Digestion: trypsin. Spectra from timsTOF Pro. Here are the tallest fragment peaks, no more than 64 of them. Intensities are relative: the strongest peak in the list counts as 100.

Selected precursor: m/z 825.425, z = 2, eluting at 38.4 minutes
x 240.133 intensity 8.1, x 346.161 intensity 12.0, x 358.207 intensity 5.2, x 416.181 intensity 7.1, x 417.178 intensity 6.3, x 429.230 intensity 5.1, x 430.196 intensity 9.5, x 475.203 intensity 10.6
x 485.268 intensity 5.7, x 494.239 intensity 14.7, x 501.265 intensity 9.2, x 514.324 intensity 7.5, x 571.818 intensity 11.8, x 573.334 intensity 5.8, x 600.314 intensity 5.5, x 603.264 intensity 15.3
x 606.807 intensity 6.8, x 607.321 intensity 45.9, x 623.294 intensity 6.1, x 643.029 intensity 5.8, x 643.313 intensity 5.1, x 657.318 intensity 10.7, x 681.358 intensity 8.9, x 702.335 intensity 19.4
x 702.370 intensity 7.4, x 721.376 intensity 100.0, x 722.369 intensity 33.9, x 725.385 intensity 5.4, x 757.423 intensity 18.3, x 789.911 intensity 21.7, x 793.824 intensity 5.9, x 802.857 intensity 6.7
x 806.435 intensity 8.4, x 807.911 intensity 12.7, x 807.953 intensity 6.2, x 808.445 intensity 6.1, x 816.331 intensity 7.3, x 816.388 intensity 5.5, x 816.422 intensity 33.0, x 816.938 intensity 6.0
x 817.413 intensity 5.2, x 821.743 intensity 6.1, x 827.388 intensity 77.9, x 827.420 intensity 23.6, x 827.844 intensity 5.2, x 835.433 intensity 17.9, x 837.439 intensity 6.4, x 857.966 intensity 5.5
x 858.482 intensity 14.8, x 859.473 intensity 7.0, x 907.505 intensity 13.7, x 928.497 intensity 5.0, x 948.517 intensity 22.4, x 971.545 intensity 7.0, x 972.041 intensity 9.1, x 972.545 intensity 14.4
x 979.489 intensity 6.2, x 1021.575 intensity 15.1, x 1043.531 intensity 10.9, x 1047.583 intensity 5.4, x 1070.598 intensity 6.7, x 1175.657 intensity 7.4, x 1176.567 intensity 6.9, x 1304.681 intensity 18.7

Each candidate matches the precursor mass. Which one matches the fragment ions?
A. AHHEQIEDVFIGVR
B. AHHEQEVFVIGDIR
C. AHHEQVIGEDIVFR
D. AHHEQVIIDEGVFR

Selected: D, AHHEQVIIDEGVFR. Matches among the b and y ions: 8 for A, 9 for B, 11 for C and 14 for D.

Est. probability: 99%
Peak labels:
  721.38 y12^2+
  607.32 y5
  816.42 p-18^2+
  948.52 y8
  789.91 y13^2+
  702.34 b6
  1304.68 y11
  835.43 y7
  603.26 b5
  494.24 int. HEQV
  346.16 b3
  1043.53 b9
  475.20 b4
  1175.66 y10
  1047.58 y9
  817.41 y7-18
  928.50 b8